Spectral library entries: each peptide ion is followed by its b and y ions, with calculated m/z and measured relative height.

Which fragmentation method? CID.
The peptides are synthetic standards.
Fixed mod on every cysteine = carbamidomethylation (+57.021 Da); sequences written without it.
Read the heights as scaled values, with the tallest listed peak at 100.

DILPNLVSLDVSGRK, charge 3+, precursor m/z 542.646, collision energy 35
229.1183 <12> (b2)
273.6715 <1> (y5^2+)
303.2139 <1> (y2)
331.1850 <1> (y6^2+)
342.2024 <6> (b3)
360.2354 <1> (y3)
431.2431 <1> (y8^2+)
439.2551 <1> (b4)
447.2674 <1> (y4)
480.7773 <1> (y9^2+)
537.3193 <1> (y10^2+)
546.3358 <1> (y5)
594.3408 <1> (y11^2+)
642.8671 <44> (y12^2+)
661.3628 <1> (y6)
666.3821 <1> (b6)
699.4092 <100> (y13^2+)
740.4119 <1> (b14^2+)
765.4505 <1> (b7)
774.4468 <1> (y7)
852.4825 <1> (b8)
861.4789 <1> (y8)
960.5472 <1> (y9)
1073.6313 <1> (y10)
1080.5935 <1> (b10)

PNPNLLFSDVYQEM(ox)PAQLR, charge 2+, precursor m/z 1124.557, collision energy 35
416.2616 <5> (y3)
423.1987 <2> (b4)
487.2987 <2> (y4)
536.2827 <11> (b5)
576.2793 <1> (y9^2+)
584.3515 <55> (y5)
649.3668 <12> (b6)
683.3270 <1> (y11^2+)
731.3868 <19> (y6)
796.4352 <18> (b7)
800.3772 <1> (y13^2+)
860.4294 <19> (y7)
883.4672 <5> (b8)
913.4613 <1> (y15^2+)
970.4827 <2> (y16^2+)
988.4880 <31> (y8)
998.4942 <19> (b9)
1019.0092 <100> (y17^2+)
1097.5626 <19> (b10)
1151.5514 <46> (y9)
1250.6198 <27> (y10)
1260.6259 <9> (b11)
1365.6467 <20> (y11)
1388.6844 <20> (b12)
1452.6787 <50> (y12)
1517.7271 <16> (b13)
1599.7472 <58> (y13)
1664.7625 <23> (b14)
1712.8312 <25> (y14)
1761.8153 <2> (b15)
1825.9153 <5> (y15)
1832.8524 <3> (b16)
1939.9583 <1> (y16)
1960.9109 <6> (b17)

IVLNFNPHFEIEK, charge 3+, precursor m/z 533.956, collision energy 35
195.1234 <1> (y3^2+)
213.1598 <8> (b2)
276.1554 <1> (y2)
326.2438 <1> (b3)
333.1789 <1> (y5^2+)
389.2395 <1> (y3)
401.7083 <1> (y6^2+)
440.2867 <2> (b4)
450.2347 <1> (y7^2+)
468.2585 <1> (b8^2+)
507.2562 <1> (y8^2+)
518.2820 <1> (y4)
580.7904 <3> (y9^2+)
587.3552 <1> (b5)
637.8118 <8> (y10^2+)
665.3505 <1> (y5)
694.3539 <100> (y11^2+)
727.3774 <1> (b12^2+)
743.8881 <7> (y12^2+)
798.4509 <1> (b7)
899.4622 <1> (y7)
935.5098 <1> (b8)
1013.5051 <1> (y8)
1160.5735 <1> (y9)

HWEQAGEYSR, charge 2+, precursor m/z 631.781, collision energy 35
262.1510 <2> (y2)
306.1428 <8> (y5^2+)
324.1455 <47> (b2)
425.2143 <10> (y3)
453.1881 <4> (b3)
470.2120 <1> (y8^2+)
501.2092 <1> (b8^2+)
544.7252 <1> (b9^2+)
554.2569 <8> (y4)
563.2516 <10> (y9^2+)
581.2466 <6> (b4)
611.2784 <19> (y5)
652.2838 <7> (b5)
682.3155 <16> (y6)
709.3052 <1> (b6)
810.3741 <31> (y7)
838.3478 <8> (b7)
939.4166 <100> (y8)
1001.4112 <3> (b8)
1088.4432 <2> (b9)
1125.4960 <41> (y9)